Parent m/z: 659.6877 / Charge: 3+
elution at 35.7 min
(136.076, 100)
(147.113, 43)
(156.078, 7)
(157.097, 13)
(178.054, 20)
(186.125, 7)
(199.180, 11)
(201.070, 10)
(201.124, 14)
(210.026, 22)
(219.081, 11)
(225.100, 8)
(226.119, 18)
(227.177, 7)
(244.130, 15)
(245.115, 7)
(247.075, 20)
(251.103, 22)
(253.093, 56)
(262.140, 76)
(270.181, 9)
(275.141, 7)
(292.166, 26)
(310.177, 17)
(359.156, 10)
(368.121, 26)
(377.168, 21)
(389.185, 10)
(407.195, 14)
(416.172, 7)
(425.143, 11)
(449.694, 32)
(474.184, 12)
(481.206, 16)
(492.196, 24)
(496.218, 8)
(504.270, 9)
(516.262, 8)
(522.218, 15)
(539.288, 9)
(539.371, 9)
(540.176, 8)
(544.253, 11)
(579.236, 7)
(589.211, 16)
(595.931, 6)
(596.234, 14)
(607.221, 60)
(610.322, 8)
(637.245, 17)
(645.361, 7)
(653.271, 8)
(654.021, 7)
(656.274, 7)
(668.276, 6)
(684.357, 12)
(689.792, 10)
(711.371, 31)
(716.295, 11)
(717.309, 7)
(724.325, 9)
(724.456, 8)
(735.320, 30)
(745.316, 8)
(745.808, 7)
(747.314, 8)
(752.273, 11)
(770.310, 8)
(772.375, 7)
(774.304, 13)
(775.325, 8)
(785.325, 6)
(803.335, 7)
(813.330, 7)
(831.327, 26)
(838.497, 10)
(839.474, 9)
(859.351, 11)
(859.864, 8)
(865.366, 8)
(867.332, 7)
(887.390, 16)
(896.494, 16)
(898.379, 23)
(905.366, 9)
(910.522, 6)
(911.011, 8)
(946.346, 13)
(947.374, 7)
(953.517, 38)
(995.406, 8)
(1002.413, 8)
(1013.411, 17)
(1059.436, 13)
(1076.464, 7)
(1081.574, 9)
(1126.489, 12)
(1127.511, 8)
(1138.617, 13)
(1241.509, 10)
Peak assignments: y1 +K at 147.113 | y2 +Y at 310.177 | y4 +TQ at 539.288 | y5 +A at 610.322 | y6 +T at 711.371 | y7 +K at 839.474 | y8 +G at 896.494 | b1 +(carb)-L at 157.097 | b2 +L at 270.181 | b4 +LR at 539.371 | b6 +GQ at 724.456 | b7 +N at 838.497 | b8 +D at 953.517 | b9 +Q at 1081.574 | b10 +G at 1138.617 | y2-H2O at 292.166 | y9-NH3^2 at 504.270 | prec-NH3^3 at 654.021 | Imm-Y at 136.076
What it could be:
1. (carb)-LLLRGQNDQGKTATQYK (prob. 85%)
Mods: carbamylation on the N-terminus | Molecular formula: C84H141N27O28 | Bond coverage: 13 of 16 | Observed mass: 1976.041 Da | Order not shown by the fragments: L3-R4, G5-Q6, T14-Q15

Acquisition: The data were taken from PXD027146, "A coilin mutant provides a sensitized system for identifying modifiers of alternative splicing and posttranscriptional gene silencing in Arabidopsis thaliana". Sample organism: Arabidopsis thaliana. Conditions of this sample: strain: Col-0; material: seedlings; time: 2 weeks old. Digestion was done with trypsin. Measured on Q Exactive (HCD).